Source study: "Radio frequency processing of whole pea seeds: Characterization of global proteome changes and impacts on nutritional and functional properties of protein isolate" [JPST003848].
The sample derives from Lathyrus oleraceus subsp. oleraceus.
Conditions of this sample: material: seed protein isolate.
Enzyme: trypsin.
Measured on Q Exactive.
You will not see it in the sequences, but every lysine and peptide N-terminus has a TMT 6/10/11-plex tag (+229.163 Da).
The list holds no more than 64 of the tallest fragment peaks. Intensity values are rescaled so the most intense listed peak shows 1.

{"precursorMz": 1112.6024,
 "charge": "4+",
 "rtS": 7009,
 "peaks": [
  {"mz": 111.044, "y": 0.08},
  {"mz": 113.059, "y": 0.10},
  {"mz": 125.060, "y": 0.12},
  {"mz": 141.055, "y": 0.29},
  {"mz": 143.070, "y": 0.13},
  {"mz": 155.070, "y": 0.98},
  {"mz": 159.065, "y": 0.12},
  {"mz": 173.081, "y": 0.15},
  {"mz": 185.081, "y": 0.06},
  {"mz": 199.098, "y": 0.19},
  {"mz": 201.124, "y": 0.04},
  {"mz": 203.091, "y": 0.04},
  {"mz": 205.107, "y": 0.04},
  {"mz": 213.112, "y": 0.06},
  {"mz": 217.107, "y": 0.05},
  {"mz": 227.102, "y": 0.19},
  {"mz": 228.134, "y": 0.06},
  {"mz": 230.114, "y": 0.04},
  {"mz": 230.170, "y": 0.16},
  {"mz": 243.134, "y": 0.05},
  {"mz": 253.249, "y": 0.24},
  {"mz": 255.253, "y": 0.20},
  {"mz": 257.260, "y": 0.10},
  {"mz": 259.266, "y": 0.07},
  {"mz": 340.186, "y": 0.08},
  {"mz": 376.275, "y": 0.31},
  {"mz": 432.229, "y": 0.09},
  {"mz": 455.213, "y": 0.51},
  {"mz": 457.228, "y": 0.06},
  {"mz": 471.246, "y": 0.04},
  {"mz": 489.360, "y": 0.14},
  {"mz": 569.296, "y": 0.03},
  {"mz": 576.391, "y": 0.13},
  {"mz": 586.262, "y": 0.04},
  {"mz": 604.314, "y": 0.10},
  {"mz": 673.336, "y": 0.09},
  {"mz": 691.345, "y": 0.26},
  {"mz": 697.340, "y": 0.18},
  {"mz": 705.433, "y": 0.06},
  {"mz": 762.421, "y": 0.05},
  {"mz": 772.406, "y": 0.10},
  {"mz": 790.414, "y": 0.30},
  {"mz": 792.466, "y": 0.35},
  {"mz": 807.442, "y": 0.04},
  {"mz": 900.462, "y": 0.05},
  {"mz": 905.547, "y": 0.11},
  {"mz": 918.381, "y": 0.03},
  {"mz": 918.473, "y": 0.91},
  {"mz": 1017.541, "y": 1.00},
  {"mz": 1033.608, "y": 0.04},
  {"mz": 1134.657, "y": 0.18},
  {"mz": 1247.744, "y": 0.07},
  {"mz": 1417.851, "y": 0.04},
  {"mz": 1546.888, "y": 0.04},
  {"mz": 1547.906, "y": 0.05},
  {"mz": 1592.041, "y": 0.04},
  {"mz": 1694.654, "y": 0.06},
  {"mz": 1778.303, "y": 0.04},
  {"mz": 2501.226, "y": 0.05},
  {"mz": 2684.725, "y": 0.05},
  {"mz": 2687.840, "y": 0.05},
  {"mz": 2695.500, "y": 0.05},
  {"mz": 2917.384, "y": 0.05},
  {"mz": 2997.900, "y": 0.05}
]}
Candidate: SDTASVQVPELDLELASGTMGGLVTTVEGLITQISESLK 90%
Mods: only the fixed ones
Calculated monoisotopic mass: 4446.3708 Da
Peak annotations:
y1 376.275
y2 489.360
y3 576.391
y4 705.433
y5 792.466
y6 905.547
y7 1033.608
y8 1134.657
y9 1247.744
y11 1417.851
y12 1546.888
b2 432.229
b4 604.314
b5 691.345
b6 790.414
b7 918.473
b8 1017.541
b5-H2O 673.336
b6-H2O 772.406
b7-H2O 900.462
a6 762.421
int VT 201.124
int PE 227.102
int VQ 228.134
int TQ 230.114
int EL 243.134
int PEL 340.186
int PELD 455.213
int ELDL 471.246
int PELDLE 697.340
whole tag 230.170